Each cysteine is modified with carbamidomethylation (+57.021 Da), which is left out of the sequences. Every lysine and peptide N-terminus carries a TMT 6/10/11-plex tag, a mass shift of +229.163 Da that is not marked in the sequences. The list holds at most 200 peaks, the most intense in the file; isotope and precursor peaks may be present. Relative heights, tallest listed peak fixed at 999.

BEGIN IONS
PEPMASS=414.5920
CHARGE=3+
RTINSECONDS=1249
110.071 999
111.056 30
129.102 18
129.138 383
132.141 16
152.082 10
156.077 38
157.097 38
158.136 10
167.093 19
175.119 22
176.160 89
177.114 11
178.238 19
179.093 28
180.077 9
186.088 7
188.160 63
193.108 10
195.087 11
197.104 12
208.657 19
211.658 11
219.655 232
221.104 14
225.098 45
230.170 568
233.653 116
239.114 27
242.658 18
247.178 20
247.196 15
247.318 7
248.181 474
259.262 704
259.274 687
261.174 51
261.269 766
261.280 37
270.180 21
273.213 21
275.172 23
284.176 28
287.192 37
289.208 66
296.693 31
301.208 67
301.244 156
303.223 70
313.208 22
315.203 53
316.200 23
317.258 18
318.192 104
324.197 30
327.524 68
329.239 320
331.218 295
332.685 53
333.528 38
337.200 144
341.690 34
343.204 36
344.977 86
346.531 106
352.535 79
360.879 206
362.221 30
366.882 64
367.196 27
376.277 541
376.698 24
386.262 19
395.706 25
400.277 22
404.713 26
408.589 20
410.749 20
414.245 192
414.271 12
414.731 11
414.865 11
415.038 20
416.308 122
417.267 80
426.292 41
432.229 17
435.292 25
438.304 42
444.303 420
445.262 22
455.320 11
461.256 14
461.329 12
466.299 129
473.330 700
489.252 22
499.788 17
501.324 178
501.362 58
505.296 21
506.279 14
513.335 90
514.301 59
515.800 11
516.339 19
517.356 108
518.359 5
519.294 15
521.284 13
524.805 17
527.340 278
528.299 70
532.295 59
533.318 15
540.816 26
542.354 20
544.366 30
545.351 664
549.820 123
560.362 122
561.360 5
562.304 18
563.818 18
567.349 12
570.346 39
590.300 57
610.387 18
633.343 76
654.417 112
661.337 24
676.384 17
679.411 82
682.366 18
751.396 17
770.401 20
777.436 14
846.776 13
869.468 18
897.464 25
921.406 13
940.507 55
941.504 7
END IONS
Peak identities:
110.071 → Imm-H
129.138 → tag reporter
230.170 → tag ion
303.223 → a1
331.218 → b1
376.277 → y1
408.589 → prec-H2O^3
416.308 → a2
426.292 → b2-H2O
444.303 → b2
455.320 → y2-H2O
473.330 → y2
517.356 → a3
518.359 → a3 13C
527.340 → b3-H2O
542.354 → y3-H2O
545.351 → b3
560.362 → y3
679.411 → y4-H2O
Suggested sequence: TITHSPK
Estimated probability: 0.95
Modified residues: only the fixed ones | Molecular formula: C50[13C]8H98N12[15N]2O15 | Cleavages seen: 6 of 6 | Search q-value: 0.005 | Protein: Uncharacterized peptidase YqhT (yqhT, P54518) | Species: Bacillus subtilis | Order not fixed by the main ion series: none

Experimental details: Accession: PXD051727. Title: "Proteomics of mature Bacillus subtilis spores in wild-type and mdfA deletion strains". The analysed material came from Bacillus subtilis PY79. The sample: strain: PY79; material: mature spores; extract: high pH reversed-phase peptide fraction; fraction: 6. Proteins were proteolysed with trypsin. Measured on Orbitrap Fusion.